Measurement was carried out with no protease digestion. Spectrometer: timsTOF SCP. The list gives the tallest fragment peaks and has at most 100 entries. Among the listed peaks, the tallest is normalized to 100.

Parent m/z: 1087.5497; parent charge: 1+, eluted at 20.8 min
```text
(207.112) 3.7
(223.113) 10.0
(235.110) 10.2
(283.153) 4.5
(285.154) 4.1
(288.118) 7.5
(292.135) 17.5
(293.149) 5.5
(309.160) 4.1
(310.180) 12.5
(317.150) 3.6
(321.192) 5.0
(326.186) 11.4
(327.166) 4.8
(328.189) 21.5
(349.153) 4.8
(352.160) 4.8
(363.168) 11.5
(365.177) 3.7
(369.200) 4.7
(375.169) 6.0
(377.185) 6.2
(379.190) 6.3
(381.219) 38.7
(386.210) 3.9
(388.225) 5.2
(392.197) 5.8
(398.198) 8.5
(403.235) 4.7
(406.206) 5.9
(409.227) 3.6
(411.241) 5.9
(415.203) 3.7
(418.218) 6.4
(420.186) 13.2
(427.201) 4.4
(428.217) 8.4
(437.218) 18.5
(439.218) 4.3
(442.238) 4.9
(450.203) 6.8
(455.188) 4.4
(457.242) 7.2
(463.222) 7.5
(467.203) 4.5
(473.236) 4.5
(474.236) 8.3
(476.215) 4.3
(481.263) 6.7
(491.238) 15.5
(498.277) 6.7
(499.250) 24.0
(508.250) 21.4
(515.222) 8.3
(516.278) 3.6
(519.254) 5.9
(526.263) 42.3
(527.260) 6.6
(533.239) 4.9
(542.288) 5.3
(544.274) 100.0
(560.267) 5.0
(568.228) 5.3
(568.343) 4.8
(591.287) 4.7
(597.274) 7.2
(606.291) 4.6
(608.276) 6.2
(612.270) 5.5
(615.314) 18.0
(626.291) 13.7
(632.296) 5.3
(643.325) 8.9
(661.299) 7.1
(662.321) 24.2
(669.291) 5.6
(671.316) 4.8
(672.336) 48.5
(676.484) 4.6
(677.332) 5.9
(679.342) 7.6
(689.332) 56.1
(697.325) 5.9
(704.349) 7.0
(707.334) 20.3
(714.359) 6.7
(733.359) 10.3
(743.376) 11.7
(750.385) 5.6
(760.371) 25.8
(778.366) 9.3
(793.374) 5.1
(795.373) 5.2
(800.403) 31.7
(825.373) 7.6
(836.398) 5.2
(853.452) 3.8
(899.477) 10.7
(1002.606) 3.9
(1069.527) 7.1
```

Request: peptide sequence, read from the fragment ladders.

Precursor m/z = 1087.5497, charge = 1+, neutral mass = 1086.542 Da.

y fragments, read from the C-terminus, starting with one water and one proton (19.018):
y2 310.180: +291.162 = perhaps K + Y (order unknown)
y3 381.219: +71.039 = A
y5 615.314: +234.095 = perhaps A + Y, or F + S, or H + P (order unknown)
y6 672.336: +57.022 = G
y7 743.376: +71.040 = A
y8 800.403: +57.027 = G
y9 899.477: +99.074 = V
What remains between the final y ion and the whole peptide (MH+)? 188.07 = perhaps G + M, or S + T (order unknown)

From a start of one proton (1.007), the b ions read from the N-terminal end:
b? 473.236: +472.229 = a gap of unknown composition
b? 544.274: +71.038 = A
b? 707.334: +163.060 = Y
b? 778.366: +71.032 = A
Delta mass, final b ion to full peptide (MH+ minus water): 291.17 = perhaps K + Y (order unknown)

Combined: [gap 188.07]VGAGAYA[gap 291.162]. These steps give only the mass of each gap.

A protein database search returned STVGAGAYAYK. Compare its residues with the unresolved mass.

188.07: ST, 188.080 by calculation
291.162: YK, 291.158 by calculation
Calculated mass 1086.535 Da; observed 1086.542 Da.

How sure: confident
Fragment ions: 207.11 is int(AY-CO) | 235.11 is int(AY) | 285.15 is int(VGAG) | 292.14 is int(GAY) | 310.18 is y(2) | 363.17 is int(AGAY) | 381.22 is y(3) | 398.20 is b(5)-H2O | 473.24 is b(6) | 516.28 is a(7) | 526.26 is b(7)-H2O | 527.26 is b(7)-H2O iso1 | 544.27 is b(7) | 615.31 is y(5) | 672.34 is y(6) | 679.34 is a(8) | 689.33 is b(8)-H2O | 707.33 is b(8) | 743.38 is y(7) | 750.39 is a(9) | 760.37 is b(9)-H2O | 778.37 is b(9) | 800.40 is y(8) | 899.48 is y(9) | 1069.53 is parent-H2O